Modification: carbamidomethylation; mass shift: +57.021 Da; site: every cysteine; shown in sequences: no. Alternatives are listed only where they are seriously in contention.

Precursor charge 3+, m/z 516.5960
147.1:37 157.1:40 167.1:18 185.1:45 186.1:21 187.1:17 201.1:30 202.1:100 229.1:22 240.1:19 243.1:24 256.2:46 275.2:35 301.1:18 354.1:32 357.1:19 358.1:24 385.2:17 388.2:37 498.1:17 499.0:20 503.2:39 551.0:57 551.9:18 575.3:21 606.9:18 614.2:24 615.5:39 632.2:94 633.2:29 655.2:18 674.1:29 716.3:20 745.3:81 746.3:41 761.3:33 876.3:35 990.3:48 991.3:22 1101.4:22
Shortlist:
#1 SNVEQNMIEDLKK	99%
Mods: none; Explained intensity: 53%; Bond coverage: 10 of 12; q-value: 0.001; Organism: Plasmodium berghei; Observed mass: 1546.766 Da
Labelled peaks: [(147.1, "y1"), (275.2, "y2"), (388.2, "y3"), (503.2, "y4"), (632.2, "y5"), (745.3, "y6"), (876.3, "y7"), (990.3, "y8"), (674.1, "y11++"), (202.1, "b2"), (301.1, "b3"), (614.2, "y5-H2O"), (1101.4, "y9-NH3"), (655.2, "b6-NH3"), (633.2, "y5 isotope"), (746.3, "y6 isotope"), (991.3, "y8 isotope")]

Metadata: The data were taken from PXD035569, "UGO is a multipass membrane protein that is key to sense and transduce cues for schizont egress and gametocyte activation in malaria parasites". Organism of origin: Plasmodium berghei ANKA. Experimental condition: strain: ANKA; material: purified gametocytes; extract: co-immunoprecipitation, on-bead trypsin digest. The digesting enzyme was trypsin. These spectra were measured on Orbitrap Fusion Lumos. Fragment masses are of low resolution, good to about 0.5 m/z.